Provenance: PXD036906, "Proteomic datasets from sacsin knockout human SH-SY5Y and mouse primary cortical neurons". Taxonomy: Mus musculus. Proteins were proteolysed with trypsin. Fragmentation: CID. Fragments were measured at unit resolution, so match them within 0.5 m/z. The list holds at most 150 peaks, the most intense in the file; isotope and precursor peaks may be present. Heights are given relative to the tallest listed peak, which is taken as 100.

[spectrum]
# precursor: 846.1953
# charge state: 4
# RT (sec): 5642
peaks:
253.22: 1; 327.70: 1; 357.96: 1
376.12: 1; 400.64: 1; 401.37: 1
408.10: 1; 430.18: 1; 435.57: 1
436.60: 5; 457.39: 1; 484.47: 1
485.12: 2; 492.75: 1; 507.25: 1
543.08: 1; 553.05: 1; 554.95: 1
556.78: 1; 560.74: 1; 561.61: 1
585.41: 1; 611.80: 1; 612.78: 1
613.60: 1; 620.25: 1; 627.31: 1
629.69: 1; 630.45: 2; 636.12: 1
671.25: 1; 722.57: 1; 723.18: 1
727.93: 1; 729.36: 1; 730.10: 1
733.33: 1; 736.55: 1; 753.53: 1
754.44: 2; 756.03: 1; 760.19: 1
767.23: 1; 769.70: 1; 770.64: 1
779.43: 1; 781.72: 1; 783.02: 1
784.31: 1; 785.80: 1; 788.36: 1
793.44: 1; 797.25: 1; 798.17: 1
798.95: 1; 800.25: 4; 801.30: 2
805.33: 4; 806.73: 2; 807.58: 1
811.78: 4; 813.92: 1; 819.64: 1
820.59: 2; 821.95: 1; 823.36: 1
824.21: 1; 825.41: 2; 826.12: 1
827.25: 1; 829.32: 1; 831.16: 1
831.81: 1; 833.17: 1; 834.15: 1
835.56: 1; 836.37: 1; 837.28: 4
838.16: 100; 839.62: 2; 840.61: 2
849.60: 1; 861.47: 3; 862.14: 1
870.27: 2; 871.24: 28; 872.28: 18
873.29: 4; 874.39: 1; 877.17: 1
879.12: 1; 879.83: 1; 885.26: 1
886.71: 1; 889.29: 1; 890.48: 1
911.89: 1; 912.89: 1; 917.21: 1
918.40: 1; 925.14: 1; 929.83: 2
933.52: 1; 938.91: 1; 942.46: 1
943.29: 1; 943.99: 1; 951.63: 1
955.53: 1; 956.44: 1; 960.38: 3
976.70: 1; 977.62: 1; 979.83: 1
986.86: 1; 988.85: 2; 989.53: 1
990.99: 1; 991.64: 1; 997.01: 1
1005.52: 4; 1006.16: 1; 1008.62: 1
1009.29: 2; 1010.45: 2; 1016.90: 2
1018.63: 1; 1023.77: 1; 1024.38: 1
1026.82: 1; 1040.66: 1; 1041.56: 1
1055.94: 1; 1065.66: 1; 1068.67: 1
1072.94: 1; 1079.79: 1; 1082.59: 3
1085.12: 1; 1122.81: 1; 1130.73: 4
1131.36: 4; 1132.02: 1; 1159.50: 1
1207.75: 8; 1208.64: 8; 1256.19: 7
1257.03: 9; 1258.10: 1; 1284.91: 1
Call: [TMT6plex]-LSLWAAPPGPPLSGGLS[Phospho]PDSK[TMT6plex]PGGAPSSSR [55%] or [TMT6plex]-LSLWAAPPGPPLSGGLSPDSK[TMT6plex]PGGAPS[Phospho]SSR [10%] or [TMT6plex]-LSLWAAPPGPPLSGGLSPDSK[TMT6plex]PGGAPSS[Phospho]SR [10%] or [TMT6plex]-LSLWAAPPGPPLSGGLSPDSK[TMT6plex]PGGAPSSS[Phospho]R [10%]
Observed mass: 3380.752 Da
Assignments (first sequence): y24(3+) at 838.16, b6 at 871.24, y23(2+) at 1207.75, y24(2+) at 1256.19, b5 at 800.25, y21(2+) at 1130.73, y25(3+) at 861.47, b15-18(2+) at 806.73, b5 M+1 at 801.30